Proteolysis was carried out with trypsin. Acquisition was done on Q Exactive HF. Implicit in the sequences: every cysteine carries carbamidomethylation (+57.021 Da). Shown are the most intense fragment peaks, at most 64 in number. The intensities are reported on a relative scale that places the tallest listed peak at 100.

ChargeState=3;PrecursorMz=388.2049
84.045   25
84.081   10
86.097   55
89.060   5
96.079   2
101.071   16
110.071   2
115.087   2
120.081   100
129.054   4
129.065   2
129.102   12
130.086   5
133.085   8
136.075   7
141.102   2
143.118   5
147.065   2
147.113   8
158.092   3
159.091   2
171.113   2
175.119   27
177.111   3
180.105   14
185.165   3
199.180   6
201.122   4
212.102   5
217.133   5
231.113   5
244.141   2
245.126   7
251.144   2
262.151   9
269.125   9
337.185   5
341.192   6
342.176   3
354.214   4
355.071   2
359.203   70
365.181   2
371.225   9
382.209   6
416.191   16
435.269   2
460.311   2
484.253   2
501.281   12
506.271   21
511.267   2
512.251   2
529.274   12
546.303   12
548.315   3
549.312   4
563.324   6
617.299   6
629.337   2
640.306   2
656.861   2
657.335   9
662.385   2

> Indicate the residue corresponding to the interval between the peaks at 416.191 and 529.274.
Between the peaks lies a gap of 113.083, matching leucine or isoleucine (L/I), for which the residue mass is 113.084.

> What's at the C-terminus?
Arginine, written R.

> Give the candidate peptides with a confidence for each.
FPNGLQFPSR (99%)

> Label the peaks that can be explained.
84.045: immonium Q-NH3
86.097: immonium L/I
101.071: immonium Q
120.081: immonium F
143.118: int GL-CO
158.092: y1-NH3
171.113: int GL
175.119: y1
180.105: y3^2
212.102: int PN
217.133: a2
244.141: y2-H2O
245.126: b2
262.151: y2
269.125: int PNG
341.192: y3-H2O
342.176: y3-NH3
359.203: y3
382.209: int PNGL
416.191: b4
501.281: a5
506.271: y4
511.267: b5-H2O
512.251: b5-NH3
529.274: b5
617.299: y5-NH3
629.337: a6
640.306: b6-NH3
657.335: b6

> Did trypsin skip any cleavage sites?
Zero missed sites.

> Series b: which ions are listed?
b2, b4, b5 and b6.

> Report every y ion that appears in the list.
y1, y2, y3 and y4.

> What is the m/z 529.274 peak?
m/z 529.274 is b5: the first 5 residues (FPNGL), charge 1+.